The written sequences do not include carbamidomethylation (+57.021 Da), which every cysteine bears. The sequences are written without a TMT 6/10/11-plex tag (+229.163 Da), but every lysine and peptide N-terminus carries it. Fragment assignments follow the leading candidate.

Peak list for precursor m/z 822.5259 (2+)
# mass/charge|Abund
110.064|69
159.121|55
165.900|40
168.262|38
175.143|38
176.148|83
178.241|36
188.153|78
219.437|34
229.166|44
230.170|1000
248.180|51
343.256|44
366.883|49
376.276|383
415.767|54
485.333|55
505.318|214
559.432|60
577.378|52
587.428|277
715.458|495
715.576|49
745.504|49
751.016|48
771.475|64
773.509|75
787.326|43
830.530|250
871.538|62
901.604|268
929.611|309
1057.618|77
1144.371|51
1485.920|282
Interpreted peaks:
intact tag	230.170
y(1)	376.276
y(2)	505.318
a(1)	559.432
b(1)	587.428
y(4)	715.458
a(2)	745.504
b(2)	773.509
b(3)	830.530
y(6)	871.538
a(4)	901.604
b(4)	929.611
y(7)	1057.618
Sequence: KWGVPIEK (very high, 99%)
Chemical formula: C70[13C]12H133N14[15N]3O17; Precursor mass error: -0.4 ppm; Bonds covered: 6 of 7; Organism: Homo sapiens; Precursor neutral mass: 1643.037 Da; Order not fixed by the main ion series: P5-I6

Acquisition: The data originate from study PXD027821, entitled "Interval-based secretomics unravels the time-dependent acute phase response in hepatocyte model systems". Material from Homo sapiens was analysed. The digest was prepared with trypsin. Note that the instrument was Q Exactive.